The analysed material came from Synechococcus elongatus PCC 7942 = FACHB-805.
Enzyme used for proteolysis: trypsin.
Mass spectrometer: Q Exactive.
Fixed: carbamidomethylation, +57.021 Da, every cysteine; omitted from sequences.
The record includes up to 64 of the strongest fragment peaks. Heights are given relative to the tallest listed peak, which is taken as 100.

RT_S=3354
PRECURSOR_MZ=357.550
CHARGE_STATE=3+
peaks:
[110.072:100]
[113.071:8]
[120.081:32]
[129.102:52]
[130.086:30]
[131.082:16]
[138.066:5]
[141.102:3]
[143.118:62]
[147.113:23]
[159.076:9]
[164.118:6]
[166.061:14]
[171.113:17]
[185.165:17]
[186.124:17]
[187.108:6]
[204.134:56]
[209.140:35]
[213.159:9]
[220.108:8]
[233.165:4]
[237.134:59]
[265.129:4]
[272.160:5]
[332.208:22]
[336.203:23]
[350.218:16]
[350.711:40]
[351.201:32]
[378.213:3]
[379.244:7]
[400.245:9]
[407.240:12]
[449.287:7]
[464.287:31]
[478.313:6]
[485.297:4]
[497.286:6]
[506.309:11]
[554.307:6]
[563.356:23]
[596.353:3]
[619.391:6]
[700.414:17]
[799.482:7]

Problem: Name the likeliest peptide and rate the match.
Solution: TGIVHVLFGK
Match probability: 99%

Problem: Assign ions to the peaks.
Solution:
110.072	imm H
120.081	imm F
129.102	y1-H2O
130.086	y1-NH3
131.082	a2
143.118	int. GI-CO
147.113	y1
159.076	b2
171.113	int. GI
185.165	int. IV-CO
186.124	y2-H2O
187.108	y2-NH3
204.134	y2
209.140	int. VH-CO
213.159	int. IV
237.134	int. VH
272.160	b3
336.203	int. VHV
350.218	int. IVH
350.711	y6²⁺
351.201	y3
400.245	y7²⁺
407.240	int. GIVH
449.287	int. IVHV
464.287	y4
485.297	y9²⁺
497.286	int. HVLF
563.356	y5
700.414	y6
799.482	y7

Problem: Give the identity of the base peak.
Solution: The peak at m/z 110.072 is imm H: the immonium ion of histidine.